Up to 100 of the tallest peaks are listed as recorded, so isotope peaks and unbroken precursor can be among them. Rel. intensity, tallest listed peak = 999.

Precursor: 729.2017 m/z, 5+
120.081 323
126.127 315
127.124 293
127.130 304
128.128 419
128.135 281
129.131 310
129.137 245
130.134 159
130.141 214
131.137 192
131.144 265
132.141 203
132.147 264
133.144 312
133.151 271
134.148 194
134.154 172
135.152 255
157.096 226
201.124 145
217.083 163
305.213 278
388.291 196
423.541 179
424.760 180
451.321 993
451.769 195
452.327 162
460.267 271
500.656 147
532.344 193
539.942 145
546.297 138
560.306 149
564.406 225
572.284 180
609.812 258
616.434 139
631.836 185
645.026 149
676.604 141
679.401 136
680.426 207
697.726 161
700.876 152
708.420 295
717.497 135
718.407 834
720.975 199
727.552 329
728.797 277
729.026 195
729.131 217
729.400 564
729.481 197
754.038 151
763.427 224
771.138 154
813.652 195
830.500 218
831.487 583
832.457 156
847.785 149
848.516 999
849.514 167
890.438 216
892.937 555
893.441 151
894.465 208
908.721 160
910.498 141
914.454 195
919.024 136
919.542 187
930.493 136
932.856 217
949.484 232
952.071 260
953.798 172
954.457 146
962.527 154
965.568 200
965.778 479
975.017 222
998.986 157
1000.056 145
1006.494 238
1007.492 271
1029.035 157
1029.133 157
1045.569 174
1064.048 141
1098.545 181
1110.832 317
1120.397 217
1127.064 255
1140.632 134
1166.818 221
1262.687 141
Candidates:
- [TMTpro]-NIADLMTQAGVEELESENK[TMTpro]IPATQK[TMTpro] (very likely, 90%)
Modifications: a TMTpro tag on the N-terminus, a TMTpro tag on K19 and a TMTpro tag on K25 | Precursor mass error: -2.3 ppm | Explained intensity: 42% | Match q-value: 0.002 | From protein: Heat shock factor-binding protein 1 (HSBP1, O75506) | Location: 51-75 | Observed mass: 3640.972 Da
Fragment annotation: [(126.127, "reporter ion"), (127.124, "reporter ion"), (127.130, "reporter ion"), (128.128, "reporter ion"), (128.135, "reporter ion"), (129.131, "reporter ion"), (129.137, "reporter ion"), (130.134, "reporter ion"), (130.141, "reporter ion"), (131.137, "reporter ion"), (131.144, "reporter ion"), (132.141, "reporter ion"), (132.147, "reporter ion"), (133.144, "reporter ion"), (133.151, "reporter ion"), (134.148, "reporter ion"), (134.154, "reporter ion"), (135.152, "reporter ion"), (305.213, "tag ion"), (424.760, "y5(2+)"), (451.321, "y1"), (452.327, "y1+i"), (532.344, "b2"), (680.426, "y3"), (718.407, "b4"), (763.427, "int. SENK[TMTpro]"), (830.500, "y5-18"), (831.487, "b5"), (848.516, "y5"), (849.514, "y5+i"), (962.527, "b6"), (1045.569, "b7-18"), (1262.687, "b9")]

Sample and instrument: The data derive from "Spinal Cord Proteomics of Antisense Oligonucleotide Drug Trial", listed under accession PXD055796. Taxonomy: Homo sapiens. Conditions of this sample: run type: fraction series; material: spinal cord tissue; extract: high-pH reversed-phase peptide fraction; fraction: 87. The protein sample was treated with trypsin for digestion. Spectra were acquired by HCD fragmentation; the instrument was Orbitrap Astral.